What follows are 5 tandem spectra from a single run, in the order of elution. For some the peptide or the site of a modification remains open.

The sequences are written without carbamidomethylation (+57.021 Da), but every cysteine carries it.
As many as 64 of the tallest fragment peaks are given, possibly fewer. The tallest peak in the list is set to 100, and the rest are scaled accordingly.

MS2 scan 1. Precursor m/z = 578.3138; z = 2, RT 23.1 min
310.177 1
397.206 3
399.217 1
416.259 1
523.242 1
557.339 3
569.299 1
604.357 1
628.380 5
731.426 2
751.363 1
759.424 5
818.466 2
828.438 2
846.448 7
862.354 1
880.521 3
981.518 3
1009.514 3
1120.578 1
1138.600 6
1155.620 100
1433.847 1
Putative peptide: RTSVLAMSYK
Probability: 0.99
Cleavages seen: 5 of 9; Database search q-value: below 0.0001; From protein: TonB-dependent transporter Oar-like beta-barrel domain-containing protein (Fjoh_3841, A5FD66); Protein's organism: Flavobacterium johnsoniae
Peak identities: y2 at 310.177; y3 at 397.206; b5 at 557.339; b6 at 628.380; b7 at 759.424; b8 at 846.448; b9 at 1009.514; y9-H2O at 981.518; b8-H2O at 828.438; a7 at 731.426; precursor-H2O++ at 569.299; precursor at 1155.620

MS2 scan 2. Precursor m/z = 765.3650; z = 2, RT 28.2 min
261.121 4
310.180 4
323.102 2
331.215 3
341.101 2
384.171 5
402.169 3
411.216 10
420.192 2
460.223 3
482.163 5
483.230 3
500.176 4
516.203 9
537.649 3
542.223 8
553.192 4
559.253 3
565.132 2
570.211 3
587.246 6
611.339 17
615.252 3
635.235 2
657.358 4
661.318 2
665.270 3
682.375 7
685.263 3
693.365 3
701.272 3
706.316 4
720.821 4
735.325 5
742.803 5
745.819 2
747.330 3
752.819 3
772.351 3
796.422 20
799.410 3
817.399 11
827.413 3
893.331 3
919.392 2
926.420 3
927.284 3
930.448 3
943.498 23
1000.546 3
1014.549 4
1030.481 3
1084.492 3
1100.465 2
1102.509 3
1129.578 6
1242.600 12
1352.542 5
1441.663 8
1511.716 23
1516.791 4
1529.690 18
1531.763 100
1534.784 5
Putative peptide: ASENNAFNASITYK
Probability: 0.99
Cleavages seen: 9 of 13; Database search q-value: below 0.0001; From protein: SusC-like TonB-dependent receptor (Fjoh_2008, A5FIC5); Protein's organism: Flavobacterium johnsoniae
Peak identities: y2 at 310.180; y3 at 411.216; y5 at 611.339; y6 at 682.375; y7 at 796.422; y8 at 943.498; y11 at 1242.600; b4 at 402.169; b5 at 516.203; b6 at 587.246; b9 at 919.392; y13-NH3 at 1441.663; b6-NH3 at 570.211; int FNAS at 420.192

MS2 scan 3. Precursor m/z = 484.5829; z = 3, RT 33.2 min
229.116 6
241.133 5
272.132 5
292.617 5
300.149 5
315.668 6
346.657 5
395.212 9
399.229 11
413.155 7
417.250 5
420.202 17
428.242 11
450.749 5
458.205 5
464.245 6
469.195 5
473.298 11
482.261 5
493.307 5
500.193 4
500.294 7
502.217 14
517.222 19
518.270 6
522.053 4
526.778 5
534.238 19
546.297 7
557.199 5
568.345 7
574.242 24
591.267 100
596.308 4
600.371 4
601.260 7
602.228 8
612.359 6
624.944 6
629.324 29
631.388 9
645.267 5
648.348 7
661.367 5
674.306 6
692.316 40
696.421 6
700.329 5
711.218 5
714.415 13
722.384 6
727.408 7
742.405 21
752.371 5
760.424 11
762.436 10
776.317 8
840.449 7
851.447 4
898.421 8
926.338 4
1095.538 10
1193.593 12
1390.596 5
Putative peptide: ELKFELTGNMNR
Probability: 0.90
Cleavages seen: 4 of 11; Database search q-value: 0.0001; From protein: Multicopper oxidase, type 3 (Fjoh_3078, A5FFC4); Protein's organism: Flavobacterium johnsoniae
Peak identities: y3 at 420.202; y4 at 534.238; y5 at 591.267; y6 at 692.316; y6++ at 346.657; b6 at 760.424; y2-NH3 at 272.132; y4-NH3 at 517.222; y5-NH3 at 574.242; y6-H2O at 674.306; y10-H2O++ at 596.308; b5-H2O at 629.324; b6-H2O at 742.405; b8-H2O++ at 450.749

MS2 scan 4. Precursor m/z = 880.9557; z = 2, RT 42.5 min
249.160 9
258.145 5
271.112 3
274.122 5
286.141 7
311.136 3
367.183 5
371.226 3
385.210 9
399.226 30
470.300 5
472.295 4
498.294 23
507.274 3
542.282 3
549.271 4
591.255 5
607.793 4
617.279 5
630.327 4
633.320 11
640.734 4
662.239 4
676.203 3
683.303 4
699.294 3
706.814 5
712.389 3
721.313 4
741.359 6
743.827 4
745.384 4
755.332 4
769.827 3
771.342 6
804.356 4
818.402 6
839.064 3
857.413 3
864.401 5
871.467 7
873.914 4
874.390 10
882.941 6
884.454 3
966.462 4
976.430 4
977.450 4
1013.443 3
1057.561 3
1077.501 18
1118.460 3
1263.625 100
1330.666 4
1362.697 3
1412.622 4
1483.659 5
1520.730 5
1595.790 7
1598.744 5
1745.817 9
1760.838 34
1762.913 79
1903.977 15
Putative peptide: DGIIVPQSATFELQDK
Probability: 0.60
Peak identities: y11 at 1263.625; y12 at 1362.697; b3 at 286.141; b4 at 399.226; b5 at 498.294; a3 at 258.145; a5 at 470.300

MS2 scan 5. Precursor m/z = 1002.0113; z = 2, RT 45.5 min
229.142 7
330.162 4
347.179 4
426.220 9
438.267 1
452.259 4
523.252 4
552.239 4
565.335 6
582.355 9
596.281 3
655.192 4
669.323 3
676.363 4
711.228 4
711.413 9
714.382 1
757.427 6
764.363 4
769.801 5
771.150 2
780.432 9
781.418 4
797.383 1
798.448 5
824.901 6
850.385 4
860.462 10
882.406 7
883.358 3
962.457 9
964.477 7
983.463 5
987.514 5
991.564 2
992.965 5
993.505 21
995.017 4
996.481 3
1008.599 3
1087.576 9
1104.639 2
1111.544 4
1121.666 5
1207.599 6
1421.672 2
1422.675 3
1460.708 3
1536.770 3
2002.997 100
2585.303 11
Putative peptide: QLINLESPIINGDGNYSR
Probability: 0.45
Other candidates: QLINLESPLINGDGNYSR (confidence 0.45)
Peak identities, assuming the first: y5 at 596.281; y13 at 1421.672; y15++ at 824.901; b5 at 582.355; b6 at 711.413; b7 at 798.448; b10 at 1121.666; b4-NH3 at 452.259; b5-NH3 at 565.335; b7-H2O at 780.432; b7-NH3 at 781.418; b9-NH3 at 991.564; b10-NH3 at 1104.639; precursor-NH3++ at 993.505

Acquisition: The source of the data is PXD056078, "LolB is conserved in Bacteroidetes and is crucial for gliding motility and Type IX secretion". Source species: Flavobacterium johnsoniae. Proteolytic enzyme: trypsin. Spectra were acquired on timsTOF Pro.